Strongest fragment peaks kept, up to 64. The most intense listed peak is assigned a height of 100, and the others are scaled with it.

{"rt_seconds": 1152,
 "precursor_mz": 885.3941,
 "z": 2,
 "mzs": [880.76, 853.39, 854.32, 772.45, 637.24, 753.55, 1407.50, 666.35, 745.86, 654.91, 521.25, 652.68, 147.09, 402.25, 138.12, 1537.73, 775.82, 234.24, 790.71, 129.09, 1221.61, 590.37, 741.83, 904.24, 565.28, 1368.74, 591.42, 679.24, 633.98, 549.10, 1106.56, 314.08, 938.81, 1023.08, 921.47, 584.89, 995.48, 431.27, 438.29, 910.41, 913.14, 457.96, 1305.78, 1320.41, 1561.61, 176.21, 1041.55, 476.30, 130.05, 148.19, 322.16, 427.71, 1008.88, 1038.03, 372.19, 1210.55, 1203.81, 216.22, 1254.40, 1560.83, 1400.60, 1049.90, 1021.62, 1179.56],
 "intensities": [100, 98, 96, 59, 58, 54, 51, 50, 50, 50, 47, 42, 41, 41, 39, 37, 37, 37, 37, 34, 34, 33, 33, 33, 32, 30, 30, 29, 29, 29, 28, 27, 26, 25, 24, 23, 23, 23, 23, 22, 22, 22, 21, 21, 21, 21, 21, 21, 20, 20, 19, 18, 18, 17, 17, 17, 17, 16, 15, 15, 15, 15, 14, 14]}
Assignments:
y1	147.09
y2	234.24
y5	521.25
y9	921.47
y11	1221.61
y12	1368.74
y13^2+	753.55
b3	402.25
b4	549.10
b12	1407.50
y1-H2O	129.09
y2-H2O	216.22
y10-NH3	1041.55
Top candidate: TYHM(+15.99)YHAESISAESK, very high, 99%
Matched intensity: 22%
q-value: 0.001
Source protein: SLIT-ROBO Rho GTPase-activating protein 3 (Srgap3, Q812A2)
Organism: Mus musculus

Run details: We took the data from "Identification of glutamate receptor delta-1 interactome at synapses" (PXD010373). The sample originates from Mus musculus. Conditions of this sample: strain: Swiss; material: brain synaptic membrane fraction; time: postnatal day 15; extract: immunoprecipitation, on-bead tryptic digest. Peptides were produced with trypsin as the protease. These are HCD spectra acquired on Orbitrap Fusion Lumos. Fragment masses are of low resolution, good to about 0.5 m/z.